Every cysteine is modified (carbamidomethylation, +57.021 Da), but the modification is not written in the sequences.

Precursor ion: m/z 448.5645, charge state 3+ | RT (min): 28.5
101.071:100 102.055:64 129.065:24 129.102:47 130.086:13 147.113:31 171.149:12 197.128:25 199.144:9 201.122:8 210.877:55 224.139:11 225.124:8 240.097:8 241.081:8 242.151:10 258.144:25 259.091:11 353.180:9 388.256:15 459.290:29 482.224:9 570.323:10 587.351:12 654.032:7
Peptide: QLEEEQQALQK (0.99)
Elemental formula: C56H94N16O22
Calculated mass: 1342.6729 Da
Explained intensity: 73%
Bonds covered: 5 of 10
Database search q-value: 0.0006
Source protein: Tropomyosin beta chain (TPM2, P07951)
Position in protein: 38-48
Observed mass: 1342.672 Da
Assigned peaks: 147.113: y1, 388.256: y3, 459.290: y4, 587.351: y5, 242.151: b2, 129.102: y1-H2O, 130.086: y1-NH3, 258.144: y2-NH3, 570.323: y5-NH3, 224.139: b2-H2O, 225.124: b2-NH3, 353.180: b3-H2O, 482.224: b4-H2O, 101.071: a1, 241.081: EE-H2O internal, 259.091: EE internal, 102.055: E immonium

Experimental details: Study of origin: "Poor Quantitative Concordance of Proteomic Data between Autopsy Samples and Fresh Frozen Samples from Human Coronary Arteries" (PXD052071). In terms of species, the sample is from Homo sapiens. The sample: material: left anterior descending coronary artery, distal segment. The digest was prepared with trypsin. Spectra were recorded on Q Exactive HF using HCD fragmentation.